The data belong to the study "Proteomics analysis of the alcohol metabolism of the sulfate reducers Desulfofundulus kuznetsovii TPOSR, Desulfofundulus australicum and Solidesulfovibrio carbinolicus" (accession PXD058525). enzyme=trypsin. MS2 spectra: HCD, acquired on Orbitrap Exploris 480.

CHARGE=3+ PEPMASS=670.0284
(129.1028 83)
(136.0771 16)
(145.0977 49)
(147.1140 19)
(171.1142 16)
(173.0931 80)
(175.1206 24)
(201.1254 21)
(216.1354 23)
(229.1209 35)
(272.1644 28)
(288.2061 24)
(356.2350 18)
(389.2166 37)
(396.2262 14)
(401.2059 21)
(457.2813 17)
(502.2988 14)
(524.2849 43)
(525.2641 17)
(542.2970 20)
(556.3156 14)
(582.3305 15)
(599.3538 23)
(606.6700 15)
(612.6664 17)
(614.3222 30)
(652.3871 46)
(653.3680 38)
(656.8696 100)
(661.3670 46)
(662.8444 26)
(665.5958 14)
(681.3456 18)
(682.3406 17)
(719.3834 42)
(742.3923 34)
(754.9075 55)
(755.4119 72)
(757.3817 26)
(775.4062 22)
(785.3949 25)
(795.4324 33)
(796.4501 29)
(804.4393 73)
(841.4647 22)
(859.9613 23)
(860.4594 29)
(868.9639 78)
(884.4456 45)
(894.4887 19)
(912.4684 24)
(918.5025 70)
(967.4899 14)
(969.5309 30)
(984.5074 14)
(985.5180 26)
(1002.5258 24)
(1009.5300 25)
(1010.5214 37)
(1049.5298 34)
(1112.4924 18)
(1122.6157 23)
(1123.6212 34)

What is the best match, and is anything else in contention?
TAVEVALFKHHTEQELR (prob. 99%)

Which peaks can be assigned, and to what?
145.0977 a2+
173.0931 b2+
175.1206 y1+
272.1644 b3+
288.2061 y2+
401.2059 b4+
525.2641 y8++
612.6664 y15+++
662.8444 y10++
719.3834 y11++
754.9075 y12++
755.4119 y12++ isotope
757.3817 y6-H2O+
775.4062 y6+
795.4324 y13-H2O++
804.4393 y13++
859.9613 y14-H2O++
860.4594 y14-NH3++
868.9639 y14++
912.4684 y7+
918.5025 y15++
1049.5298 y8+